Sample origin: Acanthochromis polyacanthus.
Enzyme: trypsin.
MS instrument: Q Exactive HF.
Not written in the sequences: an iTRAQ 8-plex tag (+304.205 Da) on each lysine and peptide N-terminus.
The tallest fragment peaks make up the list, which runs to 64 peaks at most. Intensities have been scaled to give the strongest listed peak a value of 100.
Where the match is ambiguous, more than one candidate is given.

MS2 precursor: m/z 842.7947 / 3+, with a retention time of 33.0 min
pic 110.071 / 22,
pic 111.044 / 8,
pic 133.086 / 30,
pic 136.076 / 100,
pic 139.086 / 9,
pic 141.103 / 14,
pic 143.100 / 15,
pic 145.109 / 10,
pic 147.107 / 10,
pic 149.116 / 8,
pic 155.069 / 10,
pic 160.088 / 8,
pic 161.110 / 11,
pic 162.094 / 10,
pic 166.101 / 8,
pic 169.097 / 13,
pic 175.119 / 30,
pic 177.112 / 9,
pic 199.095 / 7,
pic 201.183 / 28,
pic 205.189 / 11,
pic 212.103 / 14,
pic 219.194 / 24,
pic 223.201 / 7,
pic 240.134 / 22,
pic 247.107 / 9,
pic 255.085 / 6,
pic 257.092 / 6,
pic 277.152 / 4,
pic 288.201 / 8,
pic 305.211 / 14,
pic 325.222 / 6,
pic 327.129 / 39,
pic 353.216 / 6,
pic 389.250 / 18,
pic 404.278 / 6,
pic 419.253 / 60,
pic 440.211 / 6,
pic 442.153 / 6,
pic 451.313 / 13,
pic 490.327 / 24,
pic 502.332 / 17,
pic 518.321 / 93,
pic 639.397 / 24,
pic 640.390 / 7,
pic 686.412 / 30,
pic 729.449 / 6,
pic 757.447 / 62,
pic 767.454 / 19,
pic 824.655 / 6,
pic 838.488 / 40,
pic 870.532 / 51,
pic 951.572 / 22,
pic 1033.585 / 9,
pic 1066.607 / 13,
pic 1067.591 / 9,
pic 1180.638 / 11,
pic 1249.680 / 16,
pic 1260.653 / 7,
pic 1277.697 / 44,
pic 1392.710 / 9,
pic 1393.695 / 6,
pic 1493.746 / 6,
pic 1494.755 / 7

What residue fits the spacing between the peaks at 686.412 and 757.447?
It works out to 71.035, which fits alanine (A) (residue mass 71.037).

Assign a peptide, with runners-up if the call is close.
NVPAALYTDPNDIAQHLTLR [0.99]

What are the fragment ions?
175.119: y1, 288.201: y2, 389.250: y3, 502.332: y4, 639.397: y5, 767.454: y6, 838.488: y7, 951.572: y8, 1066.607: y9, 1180.638: y10, 1277.697: y11, 1392.710: y12, 1493.746: y13, 419.253: b1, 518.321: b2, 686.412: b4, 757.447: b5, 870.532: b6, 1033.585: b7, 1249.680: b9, 1260.653: y11-NH3, 490.327: a2, 729.449: a5, 141.103: PA-CO internal, 169.097: PA internal, 212.103: PN internal, 240.134: PAA internal, 277.152: LY internal, 327.129: DPN internal, 353.216: PAAL internal, 440.211: PNDI internal, 442.153: DPND internal, 110.071: immonium H, 136.076: immonium Y, 305.211: cleaved tag, 1494.755: y13+i